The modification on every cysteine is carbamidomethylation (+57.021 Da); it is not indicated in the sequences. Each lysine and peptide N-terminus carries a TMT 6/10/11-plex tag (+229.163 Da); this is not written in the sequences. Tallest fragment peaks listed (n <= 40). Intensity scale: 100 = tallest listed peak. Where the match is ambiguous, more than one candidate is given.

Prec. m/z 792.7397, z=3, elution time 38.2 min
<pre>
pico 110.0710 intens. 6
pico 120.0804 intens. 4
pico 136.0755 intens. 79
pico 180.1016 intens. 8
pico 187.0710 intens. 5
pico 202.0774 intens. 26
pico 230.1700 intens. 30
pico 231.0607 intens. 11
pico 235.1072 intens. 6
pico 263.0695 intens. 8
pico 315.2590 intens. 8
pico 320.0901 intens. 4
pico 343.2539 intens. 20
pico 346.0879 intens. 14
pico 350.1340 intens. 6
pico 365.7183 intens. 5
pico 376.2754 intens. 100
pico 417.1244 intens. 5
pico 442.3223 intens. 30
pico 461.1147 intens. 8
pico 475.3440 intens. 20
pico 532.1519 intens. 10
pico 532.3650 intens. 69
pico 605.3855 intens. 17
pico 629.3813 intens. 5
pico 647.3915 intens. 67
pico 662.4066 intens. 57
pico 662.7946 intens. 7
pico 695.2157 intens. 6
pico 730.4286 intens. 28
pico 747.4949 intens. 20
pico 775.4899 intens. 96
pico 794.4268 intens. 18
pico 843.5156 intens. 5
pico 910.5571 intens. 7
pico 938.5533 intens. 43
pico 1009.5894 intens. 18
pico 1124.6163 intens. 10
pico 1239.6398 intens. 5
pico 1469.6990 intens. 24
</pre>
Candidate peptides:
- IVYGLYADDDDLM[Oxidation]N[Deamidated]GVK	secure, 99%
Chemical formula: C100[13C]8H168N20[15N]2O35S | Calculated mass: 2375.1972 Da | Precursor mass error: +0.0 ppm | Explained intensity: 92% | Bond coverage: 15 of 16 | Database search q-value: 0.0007 | Neutral mass: 2375.197 Da | Residues whose order the peaks leave open: none
Ion assignments:
- y1+, 376.2754
- y2+, 475.3440
- y3+, 532.3650
- y4+, 647.3915
- y5+, 794.4268
- b1+, 343.2539
- b2+, 442.3223
- b3+, 605.3855
- b4+, 662.4066
- b5+, 775.4899
- b6+, 938.5533
- b7+, 1009.5894
- b8+, 1124.6163
- b9+, 1239.6398
- b11+, 1469.6990
- y4-H2O+, 629.3813
- y5-CH4SO+, 730.4286
- y6-CH4SO+, 843.5156
- a1+, 315.2590
- a5+, 747.4949
- a6+, 910.5571
- internal AD, 187.0710
- internal DD, 231.0607
- internal YA, 235.1072
- internal M[Oxidation]N[Deamidated], 263.0695
- internal M[Oxidation]N[Deamidated]G, 320.0901
- internal DDD, 346.0879
- internal YAD, 350.1340
- internal ADDD, 417.1244
- internal DDDD, 461.1147
- immonium Y, 136.0755
- intact tag, 230.1700

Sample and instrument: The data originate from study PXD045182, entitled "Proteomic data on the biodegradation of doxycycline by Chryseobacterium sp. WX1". Biological source: Chryseobacterium sp. P567. Recorded for this sample: strain: WX1; material: cells; time: 24 h; medium: doxycycline degradation medium. Proteolysis was carried out with trypsin. Instrument used: Orbitrap Exploris 480. Fragmentation used: HCD.